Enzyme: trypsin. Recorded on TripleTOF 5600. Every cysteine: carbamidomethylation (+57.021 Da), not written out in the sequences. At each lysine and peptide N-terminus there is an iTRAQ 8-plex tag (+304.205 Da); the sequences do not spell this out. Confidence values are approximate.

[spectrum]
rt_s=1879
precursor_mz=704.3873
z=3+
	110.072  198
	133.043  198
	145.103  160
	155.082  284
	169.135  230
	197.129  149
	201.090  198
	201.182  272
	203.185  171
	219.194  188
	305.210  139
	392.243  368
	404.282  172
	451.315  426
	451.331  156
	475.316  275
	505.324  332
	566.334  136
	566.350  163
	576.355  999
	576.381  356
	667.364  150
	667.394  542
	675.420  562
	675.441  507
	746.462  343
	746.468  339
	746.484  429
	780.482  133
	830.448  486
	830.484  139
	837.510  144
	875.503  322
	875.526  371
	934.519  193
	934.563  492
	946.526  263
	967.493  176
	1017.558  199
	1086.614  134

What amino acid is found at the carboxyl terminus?
Lysine, symbol K.

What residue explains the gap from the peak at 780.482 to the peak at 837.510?
Observed 57.028, residue mass 57.021, matched to glycine (G).

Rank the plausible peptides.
{"SIAVAEAACPGITDK": "99%"}

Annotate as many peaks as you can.
Imm-C(cam): 133.043
internal PG: 155.082
intact tag: 305.210
b1: 392.243
y1: 451.315
b2: 505.324
y2: 566.350
b3: 576.355
y3: 667.394
b4: 675.441
b5: 746.468
y4: 780.482
y5: 837.510
b6: 875.503
y6: 934.563

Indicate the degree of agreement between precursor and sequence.
The m/z should be 704.3924 in theory, so the error is -7.2 ppm.

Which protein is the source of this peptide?
non-specific serine/threonine protein kinase (STK26, A0ABI7W4N9), residues 384 to 398.